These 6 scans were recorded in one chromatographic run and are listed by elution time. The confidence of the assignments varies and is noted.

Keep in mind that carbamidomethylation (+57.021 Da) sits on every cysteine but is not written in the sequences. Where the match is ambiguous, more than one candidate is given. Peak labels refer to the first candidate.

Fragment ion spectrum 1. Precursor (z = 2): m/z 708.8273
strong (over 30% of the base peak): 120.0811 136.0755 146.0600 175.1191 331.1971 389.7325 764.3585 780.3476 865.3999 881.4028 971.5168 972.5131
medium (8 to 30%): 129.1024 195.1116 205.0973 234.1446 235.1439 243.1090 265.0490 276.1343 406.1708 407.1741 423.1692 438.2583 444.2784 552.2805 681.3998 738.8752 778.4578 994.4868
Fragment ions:
y1 175.1191
y4 552.2805
y6 780.3476
y7 881.4028
y8 994.4868
b2 205.0973
b3 276.1343
b4 423.1692
imm. F 120.0811
imm. Y 136.0755
Sequence: FGAM[Oxidation]LTP[Oxidation]DDYVR (leaning, 70%)

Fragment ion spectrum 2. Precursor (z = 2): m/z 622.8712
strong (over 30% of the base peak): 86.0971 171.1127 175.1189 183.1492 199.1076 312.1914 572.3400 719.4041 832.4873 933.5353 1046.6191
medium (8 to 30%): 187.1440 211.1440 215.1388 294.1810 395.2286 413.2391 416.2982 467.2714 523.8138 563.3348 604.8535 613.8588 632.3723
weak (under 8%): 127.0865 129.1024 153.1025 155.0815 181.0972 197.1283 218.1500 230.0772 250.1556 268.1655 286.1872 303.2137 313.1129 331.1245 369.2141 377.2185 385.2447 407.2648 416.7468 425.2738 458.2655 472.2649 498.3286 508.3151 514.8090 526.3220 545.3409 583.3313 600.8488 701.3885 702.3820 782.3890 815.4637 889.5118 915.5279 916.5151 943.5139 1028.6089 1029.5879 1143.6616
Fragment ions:
y1 175.1189
y2 303.2137
y3 416.2982
y4 545.3409
y5 632.3723
y6 719.4041
y7 832.4873
y7^2 416.7468
y8 933.5353
y8^2 467.2714
y9 1046.6191
y9^2 523.8138
y10^2 572.3400
b2 199.1076
b3 312.1914
b4 413.2391
b5 526.3220
y2-NH3 286.1872
y6-H2O 701.3885
y6-NH3 702.3820
y7-NH3 815.4637
y8-H2O 915.5279
y8-NH3 916.5151
y8-H2O^2 458.2655
y9-H2O 1028.6089
y9-NH3 1029.5879
y9-H2O^2 514.8090
y10-H2O^2 563.3348
b2-H2O 181.0972
b3-H2O 294.1810
b4-H2O 395.2286
b5-H2O 508.3151
a2 171.1127
a4 385.2447
a5 498.3286
p-H2O^2 613.8588
int(PL-CO) 183.1492
int(LT-CO) 187.1440
int(LT-H2O) 197.1283
int(PL) 211.1440
int(LT) 215.1388
int(PLTL) 425.2738
imm. L/I 86.0971
Sequence: TPLTLSSELKR (fairly confident, 90%)
Formula: C54H97N15O18 | Theoretical neutral mass: 1243.7136 Da | Cleavages seen: 10 of 10 | Protein's organism: Caulobacter vibrioides | Peptide ends: one end was not made by the enzyme

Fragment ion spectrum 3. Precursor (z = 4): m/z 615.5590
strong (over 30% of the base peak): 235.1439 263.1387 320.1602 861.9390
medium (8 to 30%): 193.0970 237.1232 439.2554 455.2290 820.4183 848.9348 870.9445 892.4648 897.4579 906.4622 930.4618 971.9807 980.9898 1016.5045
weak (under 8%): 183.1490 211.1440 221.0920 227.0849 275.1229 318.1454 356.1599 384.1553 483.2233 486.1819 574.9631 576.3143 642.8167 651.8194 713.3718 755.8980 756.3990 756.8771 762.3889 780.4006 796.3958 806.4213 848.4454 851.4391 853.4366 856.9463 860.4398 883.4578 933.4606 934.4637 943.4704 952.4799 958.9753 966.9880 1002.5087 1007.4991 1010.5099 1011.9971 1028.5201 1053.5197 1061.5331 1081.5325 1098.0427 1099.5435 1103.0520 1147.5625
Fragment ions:
b2 221.0920
b3 318.1454
b7 796.3958
b8 933.4606
b17^2 930.4618
b18^2 980.9898
b19^2 1016.5045
y2-H2O 263.1387
b16-H2O^2 856.9463
b18-H2O^2 971.9807
b20-NH3^2 1081.5325
a2 193.0970
b8+i 934.4637
Sequence: GYPLLDHHFTPRPGAAETAFVY (leaning, 80%)

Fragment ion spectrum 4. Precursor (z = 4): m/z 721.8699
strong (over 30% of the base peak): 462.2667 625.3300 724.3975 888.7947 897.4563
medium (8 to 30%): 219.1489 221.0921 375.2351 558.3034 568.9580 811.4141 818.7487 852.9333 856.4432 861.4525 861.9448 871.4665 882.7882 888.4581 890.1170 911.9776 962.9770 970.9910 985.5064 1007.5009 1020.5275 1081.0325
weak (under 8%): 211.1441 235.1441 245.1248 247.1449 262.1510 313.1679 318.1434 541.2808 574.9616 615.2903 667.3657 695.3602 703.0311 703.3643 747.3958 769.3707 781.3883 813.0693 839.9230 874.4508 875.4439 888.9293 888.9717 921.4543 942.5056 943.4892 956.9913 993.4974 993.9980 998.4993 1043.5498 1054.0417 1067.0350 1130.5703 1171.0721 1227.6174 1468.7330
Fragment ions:
y2 262.1510
y3 375.2351
y4 462.2667
y5 625.3300
y5^2 313.1679
y6 724.3975
y7 871.4665
y8 942.5056
y9 1043.5498
y14 1468.7330
y16^2 861.4525
y17^2 911.9776
y18^2 985.5064
y19^2 1054.0417
y19^3 703.0311
y21^2 1171.0721
y22^2 1227.6174
y22^3 818.7487
y23^3 856.4432
y24^3 888.7947
b2 221.0921
b3 318.1434
b17^2 921.4543
b19^2 1007.5009
b20^2 1081.0325
b21^2 1130.5703
y2-NH3 245.1248
y16-NH3^2 852.9333
b18-H2O^2 962.9770
b19-H2O^2 998.4993
int(PL) 211.1441
int(FV-CO) 219.1489
int(FV) 247.1449
int(PLLD[Dehydrated]H) 558.3034
int(PLLD[Dehydrated]HH) 695.3602
y19^3+i 703.3643
Sequence: GYPLLD[Dehydrated]HHFTPRPGAAETAFVYSISR (fairly confident, 85%)
Formula: C134H194N36O36 | Theoretical neutral mass: 2883.4456 Da | Cleavages seen: 17 of 25 | Protein's organism: Caulobacter vibrioides

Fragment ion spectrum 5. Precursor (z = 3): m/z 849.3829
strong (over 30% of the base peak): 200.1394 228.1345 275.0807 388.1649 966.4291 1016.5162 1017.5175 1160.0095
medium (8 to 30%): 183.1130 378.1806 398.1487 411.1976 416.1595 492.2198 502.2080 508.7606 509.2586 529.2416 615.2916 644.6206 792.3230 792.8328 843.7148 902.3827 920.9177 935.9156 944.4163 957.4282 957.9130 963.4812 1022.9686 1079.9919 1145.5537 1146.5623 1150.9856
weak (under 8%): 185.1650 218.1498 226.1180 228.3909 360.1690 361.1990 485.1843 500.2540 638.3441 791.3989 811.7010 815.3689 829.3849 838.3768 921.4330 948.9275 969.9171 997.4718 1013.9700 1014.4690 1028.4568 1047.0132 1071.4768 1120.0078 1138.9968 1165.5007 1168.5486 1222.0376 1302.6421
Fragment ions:
y2 218.1498
y3 378.1806
y4 492.2198
y18^2 966.4291
y19^2 1022.9686
y20^2 1079.9919
y21^2 1160.0095
b2 228.1345
b3 388.1649
b4 502.2080
b5 615.2916
y18-H2O^2 957.4282
y18-NH3^2 957.9130
y19-H2O^2 1013.9700
y20-NH3^2 1071.4768
b4-NH3 485.1843
a2 200.1394
a3 360.1690
p-NH3^3 843.7148
int(CN) 275.0807
int(PCSA) 416.1595
int(PCSAL) 529.2416
y19-H2O^2+i 1014.4690
Sequence: NLCNIPCSALLSSDITASVNCAK plus a calcium ion in place of two protons (+37.947 Da), site not determined (tentative, 40%)

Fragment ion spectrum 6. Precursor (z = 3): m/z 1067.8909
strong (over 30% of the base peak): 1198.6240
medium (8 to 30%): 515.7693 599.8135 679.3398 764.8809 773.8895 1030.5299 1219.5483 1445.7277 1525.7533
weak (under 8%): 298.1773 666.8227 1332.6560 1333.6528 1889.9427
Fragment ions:
y8 1030.5299
y8^2 515.7693
y10 1198.6240
y10^2 599.8135
b11 1219.5483
b12 1332.6560
b12^2 666.8227
b13 1445.7277
b14^2 773.8895
b17 1889.9427
b14-H2O^2 764.8809
b12+i 1333.6528
Sequence: LDADFDRTVADIITLTEIPAPPFKEEQR via the M+1 peak (fairly confident, 90%)
Formula: C143H226N36O47 | Theoretical neutral mass: 3199.6401 Da | Cleavages seen: 7 of 27 | Protein's organism: Caulobacter vibrioides

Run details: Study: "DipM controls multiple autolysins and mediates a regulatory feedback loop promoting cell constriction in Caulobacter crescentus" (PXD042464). The biological material was derived from Caulobacter vibrioides. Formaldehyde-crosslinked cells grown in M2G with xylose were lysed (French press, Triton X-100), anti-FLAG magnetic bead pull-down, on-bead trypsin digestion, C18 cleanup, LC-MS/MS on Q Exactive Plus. Experimental condition: strain: NA1000 derivative; material: cells; extract: anti-FLAG co-immunoprecipitation after formaldehyde crosslinking. Proteolysis: trypsin. The instrument in this experiment was Q Exactive Plus; ions were fragmented by HCD.